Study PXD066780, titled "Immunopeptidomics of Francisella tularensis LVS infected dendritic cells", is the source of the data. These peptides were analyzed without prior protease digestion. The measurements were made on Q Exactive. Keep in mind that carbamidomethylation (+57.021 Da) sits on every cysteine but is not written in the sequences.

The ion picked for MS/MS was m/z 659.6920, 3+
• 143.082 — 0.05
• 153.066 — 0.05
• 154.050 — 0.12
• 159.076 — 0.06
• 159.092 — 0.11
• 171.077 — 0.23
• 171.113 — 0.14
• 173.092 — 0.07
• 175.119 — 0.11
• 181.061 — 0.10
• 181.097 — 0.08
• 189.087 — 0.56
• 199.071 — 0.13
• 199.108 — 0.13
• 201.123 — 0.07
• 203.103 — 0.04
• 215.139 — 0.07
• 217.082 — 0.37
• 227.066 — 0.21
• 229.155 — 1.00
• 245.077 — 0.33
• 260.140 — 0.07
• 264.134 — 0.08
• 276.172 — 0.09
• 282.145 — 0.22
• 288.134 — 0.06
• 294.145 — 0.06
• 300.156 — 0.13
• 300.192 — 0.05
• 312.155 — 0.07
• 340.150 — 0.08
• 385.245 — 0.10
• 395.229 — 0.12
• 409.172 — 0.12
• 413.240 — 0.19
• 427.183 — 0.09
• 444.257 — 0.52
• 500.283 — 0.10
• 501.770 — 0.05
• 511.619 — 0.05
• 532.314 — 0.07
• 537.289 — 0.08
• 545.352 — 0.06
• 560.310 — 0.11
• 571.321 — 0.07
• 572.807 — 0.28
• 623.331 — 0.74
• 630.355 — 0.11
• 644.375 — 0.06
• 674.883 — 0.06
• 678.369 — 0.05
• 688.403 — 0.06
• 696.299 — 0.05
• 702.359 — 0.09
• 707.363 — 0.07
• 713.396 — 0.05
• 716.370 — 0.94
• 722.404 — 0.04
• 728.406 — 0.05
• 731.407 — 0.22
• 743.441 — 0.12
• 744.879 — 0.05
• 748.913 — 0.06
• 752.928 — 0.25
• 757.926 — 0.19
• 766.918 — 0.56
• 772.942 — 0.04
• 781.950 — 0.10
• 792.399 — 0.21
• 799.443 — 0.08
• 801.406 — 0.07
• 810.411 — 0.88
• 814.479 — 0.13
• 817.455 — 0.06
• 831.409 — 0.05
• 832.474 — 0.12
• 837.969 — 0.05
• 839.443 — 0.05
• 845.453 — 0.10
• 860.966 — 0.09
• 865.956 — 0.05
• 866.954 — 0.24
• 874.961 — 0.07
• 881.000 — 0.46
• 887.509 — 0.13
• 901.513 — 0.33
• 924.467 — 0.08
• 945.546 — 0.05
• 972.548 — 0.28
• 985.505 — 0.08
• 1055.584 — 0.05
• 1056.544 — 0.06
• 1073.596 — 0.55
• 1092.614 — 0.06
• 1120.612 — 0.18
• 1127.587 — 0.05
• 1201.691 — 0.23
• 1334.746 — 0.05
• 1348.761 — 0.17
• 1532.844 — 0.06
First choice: SEPTTLFKTASALRSSAPL
Est. probability: 0.99
Other possibilities: none close
PTMs: none | Elemental formula: C87H145N23O29 | Monoisotopic mass: 1976.0579 Da | Matched intensity: 39% | Backbone bonds with an ion: 13 of 18 | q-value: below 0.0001 | Protein match: C-C motif chemokine 2 (Ccl2, P10148) | Position in protein: 97-115 | Observed mass: 1976.054 Da | Stretches of unproven order: S1-E2, T5-L6, R14-S16, P18-L19
Annotated peaks: 189.09 is a(2), 199.07 is b(2)-H2O, 217.08 is b(2), 229.16 is y(2), 282.15 is internal PTT-H2O, 300.16 is internal PTT, 300.19 is y(3), 413.24 is internal PTTL, 444.26 is internal LRSS, 560.31 is internal PTTLF, 630.36 is y(6), 674.88 is y(13)^2+, 688.40 is internal PTTLFK, 743.44 is y(7), 772.94 is y(15)-H2O^2+, 781.95 is y(15)^2+, 814.48 is y(8), 832.47 is y(16)^2+, 839.44 is b(16)^2+, 865.96 is b(17)-H2O^2+, 874.96 is b(17)^2+, 881.00 is y(17)^2+, 901.51 is y(9), 972.55 is y(10), 1055.58 is y(11)-H2O, 1073.60 is y(11), 1201.69 is y(12), 1348.76 is y(13)